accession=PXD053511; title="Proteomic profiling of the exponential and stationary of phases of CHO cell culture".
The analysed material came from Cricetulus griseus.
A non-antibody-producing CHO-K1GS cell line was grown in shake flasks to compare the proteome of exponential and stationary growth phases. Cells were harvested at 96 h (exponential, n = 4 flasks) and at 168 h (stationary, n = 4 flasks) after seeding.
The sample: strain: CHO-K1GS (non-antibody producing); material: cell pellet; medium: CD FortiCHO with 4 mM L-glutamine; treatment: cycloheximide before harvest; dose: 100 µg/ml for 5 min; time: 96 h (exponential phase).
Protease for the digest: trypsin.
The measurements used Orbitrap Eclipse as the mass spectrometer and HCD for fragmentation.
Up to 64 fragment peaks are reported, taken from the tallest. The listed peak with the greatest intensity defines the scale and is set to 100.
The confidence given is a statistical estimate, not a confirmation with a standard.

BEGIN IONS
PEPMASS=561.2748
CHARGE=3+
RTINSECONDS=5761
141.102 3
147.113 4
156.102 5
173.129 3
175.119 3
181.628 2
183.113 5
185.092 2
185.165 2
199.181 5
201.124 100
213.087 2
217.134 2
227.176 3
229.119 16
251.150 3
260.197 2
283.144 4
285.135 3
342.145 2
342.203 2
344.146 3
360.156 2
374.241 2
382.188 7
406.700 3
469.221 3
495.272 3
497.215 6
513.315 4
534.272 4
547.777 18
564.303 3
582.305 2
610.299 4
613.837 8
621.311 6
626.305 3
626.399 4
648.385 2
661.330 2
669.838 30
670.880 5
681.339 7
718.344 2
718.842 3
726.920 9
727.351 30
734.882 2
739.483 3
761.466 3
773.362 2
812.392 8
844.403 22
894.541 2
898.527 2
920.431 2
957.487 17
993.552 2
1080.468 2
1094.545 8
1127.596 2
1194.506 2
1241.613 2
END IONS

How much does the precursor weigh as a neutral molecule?
Neutral mass: 1680.803 Da; formula: (m/z − 1.00728) × 3.

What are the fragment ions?
147.113: y1, 260.197: y2, 374.241: y3, 534.272: y4, 681.339: y5, 844.403: y6, 957.487: y7, 1094.545: y8, 547.777: y8++, 1241.613: y9, 621.311: y9++, 669.838: y10++, 727.351: y11++, 229.119: b2, 344.146: b3, 661.330: y10-NH3++, 718.344: y11-H2O++, 718.842: y11-NH3++, 201.124: a2, 185.092: DP-CO internal, 213.087: DP internal, 251.150: HI internal, 285.135: FH internal, 360.156: DPF internal, 382.188: PFH internal, 495.272: PFHI internal, 497.215: DPFH internal

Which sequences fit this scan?
DIDPFHIYFC(cam)NLK (prob. 0.99)
Further peaks fit a co-eluting peptide: DILLVNDHLLNFVR (3+, m/z 560.99): 175.119: y1, 342.203: b3, 648.385: y5, 761.466: y6, 898.527: y7, 1127.596: y9